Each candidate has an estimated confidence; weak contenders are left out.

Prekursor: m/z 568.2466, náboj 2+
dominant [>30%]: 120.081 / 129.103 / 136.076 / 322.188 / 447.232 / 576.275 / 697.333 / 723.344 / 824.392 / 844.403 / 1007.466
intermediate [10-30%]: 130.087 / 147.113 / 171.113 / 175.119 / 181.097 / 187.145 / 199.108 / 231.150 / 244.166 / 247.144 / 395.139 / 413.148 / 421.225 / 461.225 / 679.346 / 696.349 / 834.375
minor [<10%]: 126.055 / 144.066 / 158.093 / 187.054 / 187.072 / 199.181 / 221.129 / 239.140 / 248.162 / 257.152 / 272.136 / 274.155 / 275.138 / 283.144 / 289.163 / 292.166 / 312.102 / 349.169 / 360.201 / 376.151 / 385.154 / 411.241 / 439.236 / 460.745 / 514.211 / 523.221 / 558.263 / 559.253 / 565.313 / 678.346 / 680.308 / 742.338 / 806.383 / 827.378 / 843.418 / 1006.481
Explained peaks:
175.119,y1 +R
289.163,y2 +N
360.201,y3 +A
447.232,y4 +S
576.275,y5 +E
723.344,y6 +F
824.392,y7 +T
461.225,y8^2 +P
312.102,b3 +C(pyrocam)AP
413.148,b4 +T
158.093,y1-NH3
272.136,y2-NH3
558.263,y5-H2O
559.253,y5-NH3
806.383,y7-H2O
395.139,b4-H2O
187.054,a2
385.154,a4
120.081,imm. F
Likeliest peptide: C(pyrocam)APTFESANR (confidence 75%)

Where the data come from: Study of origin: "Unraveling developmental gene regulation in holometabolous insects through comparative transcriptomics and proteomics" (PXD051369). The sample material stems from Bombyx mori. Sample details: material: whole animal; time: pupa, day 3 post-pupation; stage: pupa. Protease used: trypsin. MS2 spectra: HCD, acquired on Orbitrap Exploris 480.